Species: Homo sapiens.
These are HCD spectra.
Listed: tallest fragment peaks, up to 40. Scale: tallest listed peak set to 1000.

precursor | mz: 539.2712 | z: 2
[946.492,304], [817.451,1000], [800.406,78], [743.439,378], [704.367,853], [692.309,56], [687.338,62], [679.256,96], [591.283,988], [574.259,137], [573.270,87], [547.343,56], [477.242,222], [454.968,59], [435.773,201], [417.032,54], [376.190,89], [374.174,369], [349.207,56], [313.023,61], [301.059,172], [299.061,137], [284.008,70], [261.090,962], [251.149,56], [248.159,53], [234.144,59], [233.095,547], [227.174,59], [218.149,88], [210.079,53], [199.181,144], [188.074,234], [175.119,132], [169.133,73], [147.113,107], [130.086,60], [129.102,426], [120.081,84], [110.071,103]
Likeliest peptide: MELLNTNSR
Confidence: 0.99
Error: -0.6 ppm | Protein's organism: Homo sapiens | Measured neutral mass: 1076.528 Da | Stretches of unproven order: N7-S8
Peak labels:
m/z 175.119: y1
m/z 376.190: y3
m/z 477.242: y4
m/z 591.283: y5
m/z 704.367: y6
m/z 817.451: y7
m/z 946.492: y8
m/z 261.090: b2
m/z 374.174: b3
m/z 573.270: y5-H2O
m/z 574.259: y5-NH3
m/z 687.338: y6-NH3
m/z 233.095: a2
m/z 199.181: internal LL-CO
m/z 227.174: internal LL